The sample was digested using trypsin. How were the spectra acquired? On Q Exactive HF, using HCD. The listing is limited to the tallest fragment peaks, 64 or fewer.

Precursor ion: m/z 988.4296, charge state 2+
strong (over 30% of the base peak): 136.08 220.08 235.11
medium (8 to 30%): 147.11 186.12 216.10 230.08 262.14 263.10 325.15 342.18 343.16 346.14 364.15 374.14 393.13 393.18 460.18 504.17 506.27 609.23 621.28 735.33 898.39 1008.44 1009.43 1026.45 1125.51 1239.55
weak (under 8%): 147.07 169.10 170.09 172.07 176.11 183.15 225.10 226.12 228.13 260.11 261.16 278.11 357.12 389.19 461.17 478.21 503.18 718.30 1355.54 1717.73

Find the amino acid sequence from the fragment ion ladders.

The precursor has m/z 988.4296 and charge 2+, which gives a neutral mass of 1974.845 Da.

Start at 19.018 (water plus a proton) and follow the y series from the C-terminus:
y1 147.11: +128.09 = K
y2 262.14: +115.03 = D
y3 393.18: +131.04 = M
y4 506.27: +113.09 = L/I
y5 621.28: +115.01 = D
y6 735.33: +114.05 = N
y7 898.39: +163.06 = Y
y8 1026.45: +128.06 = Q
y9 1125.51: +99.06 = V
y10 1239.55: +114.04 = N
From the last y ion up to MH+: 736.30 = unidentified residues

Start at 1.007 (a proton) and follow the b series from the N-terminus:
b2 263.10: +262.09 = a gap that may be D + F, or M + M (this step gives no order)
b3 364.15: +101.05 = T
b5 609.23: +245.08 = a gap that may be M + N (this step gives no order)

b 609.23 plus y 1239.55 differs from the neutral mass plus two protons by 128.08 = Q

These singly charged ions give only part of the sequence: [262.09]T[245.08]QNVQYNDLMDK. L stands for leucine or isoleucine, which have the same mass.

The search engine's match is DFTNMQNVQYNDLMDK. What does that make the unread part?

262.09 = DF (calculated 262.095)
245.08 = NM (calculated 245.083)
Total: 1974.845 Da calculated, 1974.845 Da from the precursor.

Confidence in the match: 99%
Fragment assignments:
- 136.08: immonium Y
- 147.11: y1
- 216.10: internal TN
- 228.13: internal VQ
- 230.08: internal ND
- 235.11: a2
- 260.11: internal MQ
- 262.14: y2
- 263.10: b2
- 278.11: internal YN
- 342.18: internal QNV
- 343.16: internal NDL
- 346.14: b3-H2O
- 364.15: b3
- 393.18: y3
- 460.18: b4-H2O
- 461.17: b4-NH3
- 506.27: y4
- 609.23: b5
- 621.28: y5
- 718.30: y6-NH3
- 735.33: y6
- 898.39: y7
- 1008.44: y8-H2O
- 1009.43: y8-NH3
- 1026.45: y8
- 1125.51: y9
- 1239.55: y10
- 1355.54: b11